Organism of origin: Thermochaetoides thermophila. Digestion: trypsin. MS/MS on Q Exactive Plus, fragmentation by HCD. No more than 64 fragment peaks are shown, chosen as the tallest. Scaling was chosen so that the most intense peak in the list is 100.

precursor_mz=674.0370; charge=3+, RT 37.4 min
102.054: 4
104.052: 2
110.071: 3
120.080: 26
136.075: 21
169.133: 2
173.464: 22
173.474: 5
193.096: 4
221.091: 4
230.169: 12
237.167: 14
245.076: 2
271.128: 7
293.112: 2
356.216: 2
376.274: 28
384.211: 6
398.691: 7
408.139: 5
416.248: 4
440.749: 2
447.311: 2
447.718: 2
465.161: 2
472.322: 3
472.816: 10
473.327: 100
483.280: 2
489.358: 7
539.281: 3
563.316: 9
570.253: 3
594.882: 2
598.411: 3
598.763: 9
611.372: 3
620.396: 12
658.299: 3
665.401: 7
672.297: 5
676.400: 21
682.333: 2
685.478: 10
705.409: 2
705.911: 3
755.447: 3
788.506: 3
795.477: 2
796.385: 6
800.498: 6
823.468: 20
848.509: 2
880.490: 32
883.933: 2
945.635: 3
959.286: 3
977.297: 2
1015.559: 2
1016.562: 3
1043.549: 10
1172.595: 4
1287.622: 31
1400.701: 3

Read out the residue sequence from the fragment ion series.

Neutral mass 2019.089 Da (precursor m/z 674.0370, 3+).

y series, read from the C-terminus, beginning at water plus a proton (19.018):
y1 376.274: +357.256 = K(+229.16)
y2 473.327: +97.053 = P
y3 620.396: +147.069 = F
y5 848.509: +228.113 = a mass that would fit D + L/I, or E + V, or M + P
From the last y ion to the intact peptide (MH+): 1171.59 = unidentified residues

b series, read from the N-terminus, starting from a proton (1.007):
b1 416.248: +415.241 = W with the terminal +229.16
b2 563.316: +147.068 = F
b3 676.400: +113.084 = L/I
b4 823.468: +147.068 = F
b5 880.490: +57.022 = G
b6 1043.549: +163.059 = Y
b7 1172.595: +129.046 = E
b8 1287.622: +115.027 = D
b9 1400.701: +113.079 = L/I
From the last b ion to the whole peptide (MH+ - H2O): 601.38 = unidentified residues

With a calculated mass of 2019.091 Da, (tmt)-WFLFGYEDLFPK(tmt) is the matched peptide. Note that the steps do not separate L from I.

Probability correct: 0.99
Ion assignments: 376.27 [y1], 473.33 [y2], 237.17 [y2²⁺], 620.40 [y3], 848.51 [y5], 416.25 [b1], 563.32 [b2], 676.40 [b3], 823.47 [b4], 880.49 [b5], 1043.55 [b6], 1172.60 [b7], 1287.62 [b8], 1400.70 [b9], 795.48 [a4], 1015.56 [a6], 193.10 [internal-GY-CO], 221.09 [internal-GY], 245.08 [internal-ED], 293.11 [internal-YE], 408.14 [internal-YED], 465.16 [internal-GYED], 102.05 [E immonium], 120.08 [F immonium], 136.08 [Y immonium], 230.17 [intact tag], 1016.56 [a6+i]